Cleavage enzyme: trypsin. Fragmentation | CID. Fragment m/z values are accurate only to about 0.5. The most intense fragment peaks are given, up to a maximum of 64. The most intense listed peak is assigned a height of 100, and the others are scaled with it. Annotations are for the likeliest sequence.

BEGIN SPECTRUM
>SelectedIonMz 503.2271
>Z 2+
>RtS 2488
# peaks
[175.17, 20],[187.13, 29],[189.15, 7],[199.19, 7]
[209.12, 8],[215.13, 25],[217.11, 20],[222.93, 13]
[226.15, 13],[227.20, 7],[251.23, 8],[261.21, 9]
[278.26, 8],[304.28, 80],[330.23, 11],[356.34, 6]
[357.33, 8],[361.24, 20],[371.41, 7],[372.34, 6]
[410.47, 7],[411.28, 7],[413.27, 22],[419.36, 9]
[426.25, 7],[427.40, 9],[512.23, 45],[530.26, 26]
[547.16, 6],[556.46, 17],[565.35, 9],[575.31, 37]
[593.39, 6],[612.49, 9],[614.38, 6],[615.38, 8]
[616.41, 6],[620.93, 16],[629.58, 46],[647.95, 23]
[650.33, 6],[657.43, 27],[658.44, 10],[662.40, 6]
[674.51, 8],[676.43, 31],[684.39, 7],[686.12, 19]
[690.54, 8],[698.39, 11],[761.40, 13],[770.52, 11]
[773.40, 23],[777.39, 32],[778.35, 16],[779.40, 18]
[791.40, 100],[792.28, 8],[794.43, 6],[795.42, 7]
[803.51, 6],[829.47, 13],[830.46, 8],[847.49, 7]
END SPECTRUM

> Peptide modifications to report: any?
Nope.

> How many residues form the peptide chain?
Residues: 9.

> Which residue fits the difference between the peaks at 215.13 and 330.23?
They sit 115.10 apart, and that matches aspartate (D) (residue mass 115.03).

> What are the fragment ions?
175.17 → y1
187.13 → a2
215.13 → b2
304.28 → y2
330.23 → b3
413.27 → b4-H2O
419.36 → y3
512.23 → b5-H2O
530.26 → b5
575.31 → y5
676.43 → y6
684.39 → b7-H2O
773.40 → y7-H2O
791.40 → y7
792.28 → y7 isotope

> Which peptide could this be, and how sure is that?
1. DVDTVGDER, confident, 99%

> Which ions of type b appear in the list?
b2, b3 and b5.

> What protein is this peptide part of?
Uncharacterized protein (B9G79_16645, A0A1Z3NC78, Bdellovibrio bacteriovorus), residues 289 to 297 (other genes whose proteins hold it: 3).